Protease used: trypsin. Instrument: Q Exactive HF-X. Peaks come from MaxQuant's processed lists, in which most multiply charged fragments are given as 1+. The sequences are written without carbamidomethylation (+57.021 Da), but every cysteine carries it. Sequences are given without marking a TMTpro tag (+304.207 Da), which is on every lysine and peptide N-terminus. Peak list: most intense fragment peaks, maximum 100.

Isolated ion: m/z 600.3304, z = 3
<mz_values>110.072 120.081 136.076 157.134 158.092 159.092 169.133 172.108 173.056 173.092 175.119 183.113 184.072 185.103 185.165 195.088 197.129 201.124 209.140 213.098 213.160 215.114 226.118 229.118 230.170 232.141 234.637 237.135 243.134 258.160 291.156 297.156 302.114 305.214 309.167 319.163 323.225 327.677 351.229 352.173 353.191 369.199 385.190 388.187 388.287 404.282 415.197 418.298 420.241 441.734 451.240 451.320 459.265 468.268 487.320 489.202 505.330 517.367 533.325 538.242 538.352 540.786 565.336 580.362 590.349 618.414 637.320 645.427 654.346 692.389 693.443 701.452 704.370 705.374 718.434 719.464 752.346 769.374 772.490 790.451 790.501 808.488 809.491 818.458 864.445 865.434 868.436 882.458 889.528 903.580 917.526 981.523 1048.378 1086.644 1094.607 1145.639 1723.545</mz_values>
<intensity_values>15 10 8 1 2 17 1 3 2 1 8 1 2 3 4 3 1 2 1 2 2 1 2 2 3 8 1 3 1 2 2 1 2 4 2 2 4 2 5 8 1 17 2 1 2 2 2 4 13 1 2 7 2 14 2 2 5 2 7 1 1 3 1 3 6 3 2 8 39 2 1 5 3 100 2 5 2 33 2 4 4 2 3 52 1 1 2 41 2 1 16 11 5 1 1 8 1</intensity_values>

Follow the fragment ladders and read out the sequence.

The precursor, m/z 600.3304 with charge state 3+, has neutral mass 1797.969 Da.

y series from the C-terminal end, starting value H2O + H+ (19.018):
y1 175.119: +156.101 = R
y2 232.141: +57.022 = G
y3 369.199: +137.058 = H
y4 468.268: +99.069 = V
y5 654.346: +186.078 = W
y6 769.374: +115.028 = D
y7 882.458: +113.084 = L/I
y8 981.523: +99.065 = V
y9 1094.607: +113.084 = L/I
MH+ - last y ion: 704.37 = residues not identified by this step

b ions: N-terminus first, starting mass one proton (1.007):
b1 420.241: +419.234 = D with the terminal +304.21
b2 533.325: +113.084 = L/I
b3 590.349: +57.024 = G
b4 705.374: +115.025 = D
b5 818.458: +113.084 = L/I
b6 917.526: +99.068 = V
b8 1145.639: +228.113 = a gap that may be D + L/I, or E + V, or M + P (this step gives no order)

The matching peptide is DLGDLVLDWVHGR; 1797.970 Da is its calculated mass. Note that the steps do not separate L from I.

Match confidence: 0.99
Peak labels: 110.072 imm H | 158.092 y1-NH3 | 159.092 imm W | 173.056 int GD | 175.119 y1 | 185.103 y3^2+ | 185.165 int LV-CO | 195.088 int HG | 201.124 int DL-CO | 209.140 int VH-CO | 213.160 int LV | 215.114 y2-NH3 | 229.118 int DL | 232.141 y2 | 234.637 y4^2+ | 237.135 int VH | 302.114 int DW | 305.214 intact tag | 319.163 y5-NH3^2+ | 327.677 y5^2+ | 352.173 y3-NH3 | 369.199 y3 | 385.190 y6^2+ | 415.197 int LDW | 420.241 b1 | 441.734 y7^2+ | 451.240 y4-NH3 | 468.268 y4 | 505.330 a2 | 533.325 b2 | 538.242 int DWVH | 590.349 b3 | 637.320 y5-NH3 | 654.346 y5 | 705.374 b4 | 752.346 y6-NH3 | 769.374 y6 | 818.458 b5 | 864.445 y7-H2O | 865.434 y7-NH3 | 882.458 y7 | 889.528 a6 | 917.526 b6 | 981.523 y8 | 1094.607 y9 | 1145.639 b8